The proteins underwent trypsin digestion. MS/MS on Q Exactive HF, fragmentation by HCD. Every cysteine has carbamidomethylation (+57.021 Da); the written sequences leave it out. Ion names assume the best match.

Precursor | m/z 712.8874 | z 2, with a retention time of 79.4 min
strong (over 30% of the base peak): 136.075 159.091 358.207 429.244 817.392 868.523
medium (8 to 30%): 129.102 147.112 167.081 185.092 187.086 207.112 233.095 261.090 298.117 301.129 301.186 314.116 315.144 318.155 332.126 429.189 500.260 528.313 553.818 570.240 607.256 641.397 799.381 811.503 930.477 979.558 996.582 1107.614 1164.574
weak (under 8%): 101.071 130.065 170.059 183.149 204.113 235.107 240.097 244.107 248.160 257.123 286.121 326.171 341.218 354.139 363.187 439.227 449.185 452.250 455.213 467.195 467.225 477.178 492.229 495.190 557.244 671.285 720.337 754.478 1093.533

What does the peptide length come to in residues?
15 residues long.

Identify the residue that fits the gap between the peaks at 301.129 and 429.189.
That is a gap of 128.060, so it matches glutamine (Q) (residue mass 128.059).

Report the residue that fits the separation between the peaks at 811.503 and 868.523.
Peak-to-peak difference 57.020; matches glycine (G), residue mass 57.021.

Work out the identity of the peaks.
y1 +K at 147.112, y3 +PG at 301.186, y4 +G at 358.207, y5 +A at 429.244, y6 +V at 528.313, y7 +L at 641.397, y8 +I at 754.478, y9 +G at 811.503, y10 +G at 868.523, y11 +Q at 996.582, b3 +GGW at 301.129, b4 +Q at 429.189, b5 +Q at 557.244, b7 +GG at 671.285, y1-H2O at 129.102, y11-NH3 at 979.558, y12-NH3 at 1107.614, internal-GW at 244.107, internal-QQ at 257.123, internal-WQ at 315.144, internal-GGIL at 341.218, immonium Q at 101.071, immonium W at 159.091

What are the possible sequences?
GGWQQGGILVAGPGK
Reliability: almost certain

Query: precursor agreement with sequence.
From the calculated m/z, 712.8859, an error of +2.1 ppm follows.

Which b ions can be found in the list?
b3, b4, b5 and b7.